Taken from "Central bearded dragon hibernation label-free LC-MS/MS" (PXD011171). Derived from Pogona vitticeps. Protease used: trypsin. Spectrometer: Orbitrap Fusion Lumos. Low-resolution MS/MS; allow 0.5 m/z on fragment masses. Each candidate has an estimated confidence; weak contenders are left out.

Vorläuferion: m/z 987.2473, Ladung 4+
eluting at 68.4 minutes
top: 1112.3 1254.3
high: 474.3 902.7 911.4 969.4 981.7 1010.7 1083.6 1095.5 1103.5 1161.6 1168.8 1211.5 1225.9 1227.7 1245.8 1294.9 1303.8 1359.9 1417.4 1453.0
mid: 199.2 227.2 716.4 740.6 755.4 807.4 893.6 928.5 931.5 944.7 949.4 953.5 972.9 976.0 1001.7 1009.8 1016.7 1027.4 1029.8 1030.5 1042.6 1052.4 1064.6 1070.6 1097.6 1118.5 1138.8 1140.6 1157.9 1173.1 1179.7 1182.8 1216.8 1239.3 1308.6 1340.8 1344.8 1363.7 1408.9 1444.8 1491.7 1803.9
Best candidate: ILANDLDSSLANLVGNLGFGGTPSKKSDMQWNQPTEK (prob. 0.99)
Chemical formula: C171H273N47O58S; Theoretical neutral mass: 3944.9578 Da; Error: +0.6 ppm; Explained intensity: 53%; Bond coverage: 19 of 36; From protein: Phosphatidylinositol-binding clathrin assembly protein-like isoform X1 (LOC110074281, A0ABM5EWE8); Location: 527-563; Neutral mass: 3944.960 Da
What each peak is: 474.3 -> y4; 716.4 -> y6; 1030.5 -> y8; 1161.6 -> y9; 1363.7 -> y11; 1491.7 -> y12; 1803.9 -> y15; 902.7 -> y15++; 981.7 -> y17++; 1083.6 -> y19++; 1112.3 -> y20++; 1168.8 -> y21++; 1225.9 -> y22++; 1254.3 -> y23++; 1303.8 -> y24++; 1417.4 -> y26++; 1453.0 -> y27++; 227.2 -> b2; 755.4 -> b7; 1042.6 -> b10; 1227.7 -> b12; 1340.8 -> b13; 911.4 -> b9-H2O; 199.2 -> a2